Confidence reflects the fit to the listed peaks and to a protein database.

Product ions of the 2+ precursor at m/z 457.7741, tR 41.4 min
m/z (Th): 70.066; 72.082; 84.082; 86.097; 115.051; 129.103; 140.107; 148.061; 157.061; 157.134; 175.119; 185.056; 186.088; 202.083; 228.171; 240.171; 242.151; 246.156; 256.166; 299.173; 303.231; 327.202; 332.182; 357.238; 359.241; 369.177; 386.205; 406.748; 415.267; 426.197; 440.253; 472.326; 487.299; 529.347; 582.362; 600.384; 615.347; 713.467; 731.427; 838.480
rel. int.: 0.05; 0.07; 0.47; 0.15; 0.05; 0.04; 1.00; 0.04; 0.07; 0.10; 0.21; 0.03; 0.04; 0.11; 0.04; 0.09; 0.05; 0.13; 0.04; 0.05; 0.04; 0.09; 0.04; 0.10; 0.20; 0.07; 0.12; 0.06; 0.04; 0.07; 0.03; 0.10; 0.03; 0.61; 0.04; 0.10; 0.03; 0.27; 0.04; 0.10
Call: SNK[+56.0262]GLLAR
Match probability: 90%
Chemical formula: C39H71N13O12
Calculated monoisotopic mass: 913.5345 Da
Bond coverage: 6 of 7
Protein match: Activator of basal transcription 1 (ABT1, Q9ULW3)
Residues: 245-252
Organism: Homo sapiens
Observed mass: 913.534 Da
Stretches of unproven order: S1-N2
Peak annotations:
175.119 y1
246.156 y2
359.241 y3
472.326 y4
529.347 y5
713.467 y6
357.238 y6²⁺
202.083 b2
386.205 b3
185.056 b2-NH3
369.177 b3-NH3
426.197 b4-NH3
242.151 internal K[+56.0262]G
299.173 internal NK[+56.0262]
86.097 immonium L/I

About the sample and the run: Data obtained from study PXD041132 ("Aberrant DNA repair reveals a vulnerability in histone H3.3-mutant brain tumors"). Sample origin: Homo sapiens. Conditions of this sample: strain: U2OS; material: cells (histone gel bands from total extract). The enzyme used for digestion was trypsin. Instrument used: Q Exactive HF. Fragmentation used: HCD.